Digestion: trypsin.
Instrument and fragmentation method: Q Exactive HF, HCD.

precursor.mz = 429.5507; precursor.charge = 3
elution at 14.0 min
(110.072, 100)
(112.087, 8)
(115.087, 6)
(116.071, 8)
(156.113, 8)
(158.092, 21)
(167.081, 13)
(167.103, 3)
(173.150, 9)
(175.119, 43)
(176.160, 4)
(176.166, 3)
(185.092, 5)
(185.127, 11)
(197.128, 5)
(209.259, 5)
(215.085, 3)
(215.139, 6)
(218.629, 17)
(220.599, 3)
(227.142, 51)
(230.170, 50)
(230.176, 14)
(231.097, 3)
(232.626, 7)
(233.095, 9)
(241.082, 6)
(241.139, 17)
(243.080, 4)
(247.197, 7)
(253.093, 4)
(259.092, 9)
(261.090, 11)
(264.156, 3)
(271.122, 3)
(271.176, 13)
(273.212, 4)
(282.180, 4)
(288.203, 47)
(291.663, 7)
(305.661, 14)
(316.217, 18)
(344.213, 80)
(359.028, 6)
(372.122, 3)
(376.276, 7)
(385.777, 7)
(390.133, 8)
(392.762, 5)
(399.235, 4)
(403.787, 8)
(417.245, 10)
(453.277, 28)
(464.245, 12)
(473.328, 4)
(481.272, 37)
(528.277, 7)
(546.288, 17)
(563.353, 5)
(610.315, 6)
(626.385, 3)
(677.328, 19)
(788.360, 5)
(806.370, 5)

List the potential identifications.
(tmt)-NHEMEEIR [very strong, 99%]

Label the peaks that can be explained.
y1 175.119
y2 288.203
y3 417.245
y4 546.288
y5 677.328
y6 806.370
b1 344.213
b2 481.272
b2++ 241.139
b3 610.315
b3++ 305.661
y1-NH3 158.092
y2-NH3 271.176
y3-H2O 399.235
y4-H2O 528.277
y6-H2O 788.360
b2-NH3 464.245
b2-NH3++ 232.626
a1 316.217
a2 453.277
int. EE-CO 231.097
int. EM-CO 233.095
int. EE-H2O 241.082
int. EM-H2O 243.080
int. EE 259.092
int. EM 261.090
int. EME-H2O 372.122
int. EME 390.133
H immonium 110.072
R-NH3 immonium 112.087
intact tag 230.170

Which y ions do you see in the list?
y1, y2, y3, y4, y5 and y6.

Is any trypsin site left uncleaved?
Zero missed sites.

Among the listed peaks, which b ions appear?
b1, b2 and b3.

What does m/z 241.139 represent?
For m/z 241.139, the assignment is b2++: the first 2 residues (NH), charge 2+.